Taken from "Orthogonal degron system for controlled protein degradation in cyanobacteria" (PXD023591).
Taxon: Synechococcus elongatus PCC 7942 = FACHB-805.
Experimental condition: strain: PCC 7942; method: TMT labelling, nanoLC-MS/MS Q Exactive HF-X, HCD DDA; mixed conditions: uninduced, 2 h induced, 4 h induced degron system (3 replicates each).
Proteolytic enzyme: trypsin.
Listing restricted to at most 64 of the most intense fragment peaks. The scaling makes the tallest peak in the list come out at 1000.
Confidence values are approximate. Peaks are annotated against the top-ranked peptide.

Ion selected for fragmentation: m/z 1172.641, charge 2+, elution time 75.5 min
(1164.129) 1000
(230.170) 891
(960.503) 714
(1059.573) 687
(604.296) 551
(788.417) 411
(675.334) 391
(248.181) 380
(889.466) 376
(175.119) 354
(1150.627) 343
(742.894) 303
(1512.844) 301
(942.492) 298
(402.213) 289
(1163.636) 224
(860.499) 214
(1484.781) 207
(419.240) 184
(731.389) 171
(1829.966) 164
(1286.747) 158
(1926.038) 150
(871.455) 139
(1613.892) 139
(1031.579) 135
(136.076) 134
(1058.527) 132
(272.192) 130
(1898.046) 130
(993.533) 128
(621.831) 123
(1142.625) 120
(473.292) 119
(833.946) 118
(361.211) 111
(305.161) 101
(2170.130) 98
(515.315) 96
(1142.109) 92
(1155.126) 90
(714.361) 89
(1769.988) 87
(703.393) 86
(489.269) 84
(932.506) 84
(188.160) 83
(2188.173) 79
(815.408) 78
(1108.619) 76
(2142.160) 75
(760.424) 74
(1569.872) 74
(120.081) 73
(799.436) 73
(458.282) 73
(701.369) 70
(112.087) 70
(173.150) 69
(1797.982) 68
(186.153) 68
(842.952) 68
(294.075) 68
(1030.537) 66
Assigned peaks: [(112.09, "Imm-R-NH3"), (120.08, "Imm-F"), (175.12, "y1"), (230.17, "cleaved tag"), (305.16, "y2-NH3"), (402.21, "y3-NH3"), (419.24, "y3"), (515.32, "b2"), (621.83, "b9^2+"), (703.39, "a4"), (714.36, "b4-NH3"), (731.39, "b4"), (742.89, "b11^2+"), (799.44, "b12^2+"), (815.41, "b5-NH3"), (833.95, "b13-H2O^2+"), (842.95, "b13^2+"), (860.50, "y7"), (993.53, "y17^2+"), (1030.54, "a7"), (1058.53, "b7"), (1163.64, "prec-H2O^2+"), (1164.13, "prec-NH3^2+"), (1286.75, "y11"), (1484.78, "b11"), (1512.84, "y13"), (1613.89, "y14"), (1769.99, "a14"), (1797.98, "b14"), (1829.97, "y16"), (1898.05, "a15"), (1926.04, "b15")]
Leading candidate: [+229.1629]-ERSETPELAIEISLQPFR
Match confidence: 99%
PTMs: a TMT 6/10/11-plex tag on the N-terminus; Chemical formula: C101[13C]4H171N26[15N]O33; Calculated monoisotopic mass: 2343.2637 Da; Matched intensity: 50%; Bonds covered: 12 of 17; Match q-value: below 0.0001